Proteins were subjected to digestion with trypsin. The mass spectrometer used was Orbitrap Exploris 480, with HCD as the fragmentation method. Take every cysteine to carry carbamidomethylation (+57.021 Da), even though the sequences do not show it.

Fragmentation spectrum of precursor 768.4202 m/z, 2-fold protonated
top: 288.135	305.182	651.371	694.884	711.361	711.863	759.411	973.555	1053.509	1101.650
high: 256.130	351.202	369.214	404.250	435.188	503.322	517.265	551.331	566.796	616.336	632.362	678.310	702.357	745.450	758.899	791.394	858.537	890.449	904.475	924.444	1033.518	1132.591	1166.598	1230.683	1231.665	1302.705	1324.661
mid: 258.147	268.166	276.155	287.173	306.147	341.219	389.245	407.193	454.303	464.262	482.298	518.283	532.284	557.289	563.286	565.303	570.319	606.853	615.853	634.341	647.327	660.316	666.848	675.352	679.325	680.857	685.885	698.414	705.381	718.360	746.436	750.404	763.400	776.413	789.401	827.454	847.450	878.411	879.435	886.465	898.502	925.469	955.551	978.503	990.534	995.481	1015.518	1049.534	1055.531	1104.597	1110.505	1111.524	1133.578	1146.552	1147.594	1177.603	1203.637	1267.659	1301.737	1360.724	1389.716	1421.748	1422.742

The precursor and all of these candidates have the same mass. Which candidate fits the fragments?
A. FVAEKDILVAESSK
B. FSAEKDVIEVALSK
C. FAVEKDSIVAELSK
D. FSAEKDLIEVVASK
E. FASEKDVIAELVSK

D, i.e. FSAEKDLIEVVASK. Per candidate, the matched b and y ions number 3 for A, 16 for B, 4 for C, 28 for D and 15 for E.

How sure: 0.99
Labelled peaks: 305.182 -> y3+, 404.250 -> y4+, 503.322 -> y5+, 632.362 -> y6+, 745.450 -> y7+, 858.537 -> y8+, 973.555 -> y9+, 1101.650 -> y10+, 551.331 -> y10++, 1230.683 -> y11+, 615.853 -> y11++, 1301.737 -> y12+, 651.371 -> y12++, 694.884 -> y13++, 306.147 -> b3+, 435.188 -> b4+, 563.286 -> b5+, 678.310 -> b6+, 791.394 -> b7+, 904.475 -> b8+, 1033.518 -> b9+, 517.265 -> b9++, 1132.591 -> b10+, 566.796 -> b10++, 1231.665 -> b11+, 616.336 -> b11++, 1302.705 -> b12+, 1389.716 -> b13+, 287.173 -> y3-H2O+, 955.551 -> y9-H2O+, 606.853 -> y11-H2O++, 685.885 -> y13-H2O++, 288.135 -> b3-H2O+, 886.465 -> b8-H2O+, 1015.518 -> b9-H2O+, 407.193 -> a4+, 763.400 -> a7+, 1104.597 -> a10+, 759.411 -> precursor-H2O++, 258.147 -> internal EK